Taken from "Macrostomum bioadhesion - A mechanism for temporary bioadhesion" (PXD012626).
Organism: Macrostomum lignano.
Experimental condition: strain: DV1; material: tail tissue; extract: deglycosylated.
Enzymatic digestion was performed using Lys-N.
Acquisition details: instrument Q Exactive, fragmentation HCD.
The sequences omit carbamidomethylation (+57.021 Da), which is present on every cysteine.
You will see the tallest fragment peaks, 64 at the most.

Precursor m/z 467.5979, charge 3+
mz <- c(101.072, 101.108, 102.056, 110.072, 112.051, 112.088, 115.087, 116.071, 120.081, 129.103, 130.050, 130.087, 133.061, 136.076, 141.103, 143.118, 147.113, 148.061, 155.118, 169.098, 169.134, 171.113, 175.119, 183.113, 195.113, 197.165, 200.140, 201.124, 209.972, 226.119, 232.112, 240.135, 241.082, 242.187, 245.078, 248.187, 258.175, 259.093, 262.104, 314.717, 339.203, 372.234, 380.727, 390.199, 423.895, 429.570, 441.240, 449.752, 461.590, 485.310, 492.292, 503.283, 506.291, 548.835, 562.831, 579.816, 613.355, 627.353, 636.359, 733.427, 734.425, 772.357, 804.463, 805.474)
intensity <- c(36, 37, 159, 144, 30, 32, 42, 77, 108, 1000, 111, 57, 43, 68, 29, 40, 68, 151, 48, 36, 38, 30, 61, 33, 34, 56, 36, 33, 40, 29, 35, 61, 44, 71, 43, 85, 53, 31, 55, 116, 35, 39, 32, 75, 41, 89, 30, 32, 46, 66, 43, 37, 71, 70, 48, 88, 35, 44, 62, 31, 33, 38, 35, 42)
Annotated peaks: 148.061: y1 | 262.104: y2 | 390.199: y3 | 503.283: y4 | 242.187: b2 | 449.752: b8^2 | 506.291: b9^2 | 130.050: y1-H2O | 245.078: y2-NH3 | 441.240: b8-NH3^2 | 101.108: a1 | 461.590: parent-H2O^3 | 102.056: E immonium
Peptide candidates: {"KLKAVENDLKNE": "very likely"}
Mods: none; Error: +3.4 ppm; Explained intensity: 21%; Bond coverage: 5 of 11; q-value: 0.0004; Observed mass: 1399.772 Da; Residues whose order the peaks leave open: K1-L2, K3-D8